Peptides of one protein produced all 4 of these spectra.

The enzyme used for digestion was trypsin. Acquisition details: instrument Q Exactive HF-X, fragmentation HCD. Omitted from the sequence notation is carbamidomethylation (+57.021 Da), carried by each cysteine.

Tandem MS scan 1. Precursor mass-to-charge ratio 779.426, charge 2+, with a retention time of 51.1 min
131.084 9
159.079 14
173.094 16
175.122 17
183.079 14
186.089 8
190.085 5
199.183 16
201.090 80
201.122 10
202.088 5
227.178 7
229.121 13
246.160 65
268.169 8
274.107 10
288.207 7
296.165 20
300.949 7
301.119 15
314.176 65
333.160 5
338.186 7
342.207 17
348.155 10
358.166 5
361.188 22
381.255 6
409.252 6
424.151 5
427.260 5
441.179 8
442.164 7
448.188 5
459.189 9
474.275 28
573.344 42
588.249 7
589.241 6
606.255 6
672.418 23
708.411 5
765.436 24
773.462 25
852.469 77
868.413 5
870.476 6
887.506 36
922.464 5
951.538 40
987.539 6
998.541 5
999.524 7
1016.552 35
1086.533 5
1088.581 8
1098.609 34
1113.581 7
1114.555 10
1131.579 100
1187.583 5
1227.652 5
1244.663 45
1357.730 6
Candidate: EALLDENTVVLDAR
Estimated probability: 90%
Peak labels: y1 175.122; y2 246.160; y3 361.188; y4 474.275; y5 573.344; y6 672.418; y7 773.462; y8 887.506; y9 1016.552; y10 1131.579; y11 1244.663; b2 201.090; b3 314.176; b4 427.260; y8-17 870.476; y9-18 998.541; y9-17 999.524; y10-17 1114.555; b2-18 183.079; b3-18 296.165; b4-18 409.252; b8-18 868.413; a2 173.094; internal-LL-28 199.183; internal-LL 227.178; internal-LD 229.121; internal-LLD 342.207; internal-LDE 358.166
Likely also present: SADGQFVSGGSILYR (2+), giving b2 159.079; b3 274.107; y2 338.186; b5 459.189; y6 708.411; y7 765.436; y8 852.469; y9 951.538; y10 1098.609

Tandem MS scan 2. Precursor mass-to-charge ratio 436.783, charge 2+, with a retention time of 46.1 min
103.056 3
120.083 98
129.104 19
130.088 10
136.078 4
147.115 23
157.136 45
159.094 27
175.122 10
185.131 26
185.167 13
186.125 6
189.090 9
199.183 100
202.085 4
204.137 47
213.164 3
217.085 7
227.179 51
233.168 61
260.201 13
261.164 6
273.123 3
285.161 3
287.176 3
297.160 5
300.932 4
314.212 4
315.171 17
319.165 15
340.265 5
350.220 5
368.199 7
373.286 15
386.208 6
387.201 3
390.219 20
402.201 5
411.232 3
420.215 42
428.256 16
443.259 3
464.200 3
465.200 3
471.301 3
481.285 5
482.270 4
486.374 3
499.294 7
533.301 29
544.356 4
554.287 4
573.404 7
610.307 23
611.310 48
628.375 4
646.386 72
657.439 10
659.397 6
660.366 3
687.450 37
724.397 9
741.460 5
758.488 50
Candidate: LLLITDGK
Estimated probability: 99%
Peak labels: y1 147.115; y2 204.137; y3 319.165; y4 420.215; y5 533.301; y6 646.386; b2 227.179; b3 340.265; y1-18 129.104; y1-17 130.088; y2-18 186.125; y4-18 402.201; y6-18 628.375; y7-18 741.460; a2 199.183; internal-LITD 443.259

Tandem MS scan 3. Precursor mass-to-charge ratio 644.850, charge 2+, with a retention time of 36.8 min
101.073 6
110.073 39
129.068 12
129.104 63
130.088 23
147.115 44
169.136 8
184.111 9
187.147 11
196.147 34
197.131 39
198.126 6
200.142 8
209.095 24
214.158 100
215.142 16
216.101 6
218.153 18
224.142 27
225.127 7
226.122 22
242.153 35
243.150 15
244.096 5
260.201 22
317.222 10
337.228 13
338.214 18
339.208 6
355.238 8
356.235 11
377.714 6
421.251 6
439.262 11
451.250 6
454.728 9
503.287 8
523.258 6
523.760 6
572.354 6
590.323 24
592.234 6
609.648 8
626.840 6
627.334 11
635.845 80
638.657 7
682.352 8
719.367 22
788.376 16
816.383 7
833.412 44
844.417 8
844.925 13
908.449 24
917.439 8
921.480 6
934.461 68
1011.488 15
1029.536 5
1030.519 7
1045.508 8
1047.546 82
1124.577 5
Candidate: QILTNESNELK
Estimated probability: 99%
Peak labels: y1 147.115; y2 260.201; y4 503.287; y5 590.323; y6 719.367; y7 833.412; y8 934.461; y9 1047.546; b2 242.153; b3 355.238; y1-18 129.104; y1-17 130.088; y7-17 816.383; y8-17 917.439; y9-18 1029.536; y9-17 1030.519; b2-18 224.142; b2-17 225.127; b3-18 337.228; b3-17 338.214; b4-17 439.262; b6-17 682.352; b9-18 1011.488; b10-18 1124.577; a1 101.073; a2 214.158; parent-18^2 635.845; internal-LT-28 187.147; internal-LT-18 197.131; internal-LT 215.142; internal-TN 216.101; internal-NE 244.096
Likely also present: NKLDETAIHPESYDVAK (3+), giving y2 218.153; b2 243.150; y3 317.222; b3 356.235; y8 908.449; y9 1045.508

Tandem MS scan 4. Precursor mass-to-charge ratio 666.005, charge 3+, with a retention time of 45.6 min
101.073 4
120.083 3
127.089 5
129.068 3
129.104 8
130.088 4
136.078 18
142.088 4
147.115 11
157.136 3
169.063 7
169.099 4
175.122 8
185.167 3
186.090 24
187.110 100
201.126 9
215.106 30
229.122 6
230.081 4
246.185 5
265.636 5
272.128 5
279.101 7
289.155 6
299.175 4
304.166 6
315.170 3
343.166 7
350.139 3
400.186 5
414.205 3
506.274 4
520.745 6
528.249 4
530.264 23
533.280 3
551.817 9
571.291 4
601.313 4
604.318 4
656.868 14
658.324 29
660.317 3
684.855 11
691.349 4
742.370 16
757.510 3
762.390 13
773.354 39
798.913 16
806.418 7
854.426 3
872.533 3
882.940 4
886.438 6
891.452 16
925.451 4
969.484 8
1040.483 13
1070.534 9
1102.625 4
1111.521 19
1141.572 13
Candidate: DVGQLDGGIATYGKDEMVK
Estimated probability: 99%
Peak labels: y1 147.115; y2 246.185; y4 506.274; y7 806.418; y8 969.484; y9 1070.534; y10 1141.572; y10^2 571.291; y13^2 684.855; y14^2 742.370; y15^2 798.913; y17^2 891.452; b2 215.106; b3 272.128; b4 400.186; b18^2 925.451; y1-18 129.104; y1-17 130.088; y16-17^2 854.426; y17-17^2 882.940; a2 187.110; internal-GQ 186.090; internal-LD-28 201.126; internal-LD 229.122; internal-DGG 230.081; internal-GQL 299.175; internal-LDGG 343.166; internal-GQLD 414.205; imm. Q 101.073; imm. Y 136.078
Likely also present: KGFAEASAYDAIDGAPEER (3+), giving y1 175.122; y2 304.166; y4 530.264; b5 533.280; b6 604.318; y6 658.324; b7 691.349; b8 762.390; y7 773.354; y8 886.438; b10 1040.483; b11 1111.521

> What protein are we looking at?
tRNA uridine(34) hydroxylase (ybfQ, A0A1D2JTH6, Brochothrix thermosphacta).

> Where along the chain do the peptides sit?
EALLDENTVVLDAR (125-138), DVGQLDGGIATYGKDEMVK (202-220), QILTNESNELK (271-281), LLLITDGK (313-320).

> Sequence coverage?
Covered: 52 of 320 residues = 16%.